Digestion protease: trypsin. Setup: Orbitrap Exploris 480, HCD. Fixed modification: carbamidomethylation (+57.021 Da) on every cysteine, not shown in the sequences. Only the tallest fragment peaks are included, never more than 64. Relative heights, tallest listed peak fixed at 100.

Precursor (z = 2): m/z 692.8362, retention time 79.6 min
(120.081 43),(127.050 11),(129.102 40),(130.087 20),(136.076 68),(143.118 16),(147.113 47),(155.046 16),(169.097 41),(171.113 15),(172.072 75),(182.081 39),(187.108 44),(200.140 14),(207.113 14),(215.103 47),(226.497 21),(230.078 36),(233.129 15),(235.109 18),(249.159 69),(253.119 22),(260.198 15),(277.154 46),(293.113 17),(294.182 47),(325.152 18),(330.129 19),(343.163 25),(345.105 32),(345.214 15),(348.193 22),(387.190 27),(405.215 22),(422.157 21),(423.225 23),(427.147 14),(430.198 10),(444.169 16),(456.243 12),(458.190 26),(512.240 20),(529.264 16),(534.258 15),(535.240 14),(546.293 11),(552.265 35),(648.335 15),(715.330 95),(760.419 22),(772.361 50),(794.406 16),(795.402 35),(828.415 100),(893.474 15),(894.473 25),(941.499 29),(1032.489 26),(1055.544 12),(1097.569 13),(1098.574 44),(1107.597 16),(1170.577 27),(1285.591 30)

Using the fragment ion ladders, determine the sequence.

A precursor at m/z 692.8362 with charge 2+ means a neutral mass of 1383.658 Da.

The y ions, taken from the C-terminus, build up from water plus a proton (19.018):
y1 147.113: +128.095 = K
y2 294.182: +147.069 = F
y3 423.225: +129.043 = E
y4 552.265: +129.040 = E
y5 715.330: +163.065 = Y
y6 828.415: +113.085 = L/I
y7 941.499: +113.084 = L/I
y8 1055.544: +114.045 = N
y9 1170.577: +115.033 = D
y10 1285.591: +115.014 = D
The gap from the last y ion to the whole peptide (MH+) is 99.07, which corresponds to V

Series: b; read from: N-terminus; start: a proton (1.007):
b2 215.103: +214.096 = a gap that fits D + V (order open)
b3 330.129: +115.026 = D
b4 444.169: +114.040 = N

With a calculated mass of 1383.656 Da, VDDNLLYEEFK is the matched peptide. The masses do not tell L from I, so that choice is not read from the ladders.

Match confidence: 99%
Ions assigned:
Imm-F	120.08
y1-H2O	129.10
y1-NH3	130.09
Imm-Y	136.08
y1	147.11
a2	187.11
b2	215.10
internal DN	230.08
y2-NH3	277.15
internal YE	293.11
y2	294.18
b3	330.13
internal DNL	343.16
internal DDN	345.11
y3-H2O	405.22
internal YEE	422.16
y3	423.23
b4-NH3	427.15
b4	444.17
internal DNLL	456.24
internal DDNL	458.19
y4-H2O	534.26
y4-NH3	535.24
y4	552.27
y5	715.33
y6	828.42
y7	941.50
y8	1055.54
y9	1170.58
y10	1285.59